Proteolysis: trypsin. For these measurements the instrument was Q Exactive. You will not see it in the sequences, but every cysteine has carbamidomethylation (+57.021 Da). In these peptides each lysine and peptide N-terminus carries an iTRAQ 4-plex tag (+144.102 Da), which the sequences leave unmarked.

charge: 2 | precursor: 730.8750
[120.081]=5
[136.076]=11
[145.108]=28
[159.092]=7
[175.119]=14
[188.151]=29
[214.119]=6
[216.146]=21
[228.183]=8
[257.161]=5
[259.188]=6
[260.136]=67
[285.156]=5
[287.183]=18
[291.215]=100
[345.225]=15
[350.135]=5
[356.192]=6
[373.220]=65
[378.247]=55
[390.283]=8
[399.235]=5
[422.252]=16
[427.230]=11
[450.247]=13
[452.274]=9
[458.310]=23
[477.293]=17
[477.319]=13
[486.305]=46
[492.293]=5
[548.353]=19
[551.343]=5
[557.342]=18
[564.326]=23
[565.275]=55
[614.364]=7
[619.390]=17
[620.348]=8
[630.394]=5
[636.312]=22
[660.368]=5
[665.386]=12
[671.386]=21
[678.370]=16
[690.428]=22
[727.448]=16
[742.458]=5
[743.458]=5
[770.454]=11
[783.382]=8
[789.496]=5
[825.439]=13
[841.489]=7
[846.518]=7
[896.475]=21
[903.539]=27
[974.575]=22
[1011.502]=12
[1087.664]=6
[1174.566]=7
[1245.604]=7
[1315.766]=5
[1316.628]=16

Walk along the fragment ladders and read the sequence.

The neutral mass calculated from the precursor m/z 730.8750 and charge 2+ is 1459.735 Da.

y series, C-terminal end first, starting from the mass of water plus a proton (19.018):
y1 291.215: +272.197 = K(+144.10)
y2 477.293: +186.078 = W
y3 564.326: +87.033 = S
y4 678.370: +114.044 = N
y5 825.439: +147.069 = F
y6 896.475: +71.036 = A
y7 1011.502: +115.027 = D
y8 1174.566: +163.064 = Y
y9 1245.604: +71.038 = A
Step from the final y ion to the whole peptide (MH+): 215.14 = A with the terminal +144.10

Reading the b ions from the N-terminus, with a proton (1.007) as the start:
b1 216.146: +215.139 = A with the terminal +144.10
b2 287.183: +71.037 = A
b3 450.247: +163.064 = Y
b4 565.275: +115.028 = D
b5 636.312: +71.037 = A
b6 783.382: +147.070 = F

The peptide comes out as AAYDAFNSWK, calculated mass 1459.734 Da.

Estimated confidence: 99%
Assignments: 120.08 F immonium | 136.08 Y immonium | 145.11 intact tag | 159.09 W immonium | 188.15 a1 | 216.15 b1 | 259.19 a2 | 287.18 b2 | 291.22 y1 | 350.14 internal AYD | 422.25 a3 | 450.25 b3 | 477.29 y2 | 564.33 y3 | 565.28 b4 | 636.31 b5 | 678.37 y4 | 783.38 b6 | 825.44 y5 | 896.48 y6 | 1011.50 y7 | 1174.57 y8 | 1245.60 y9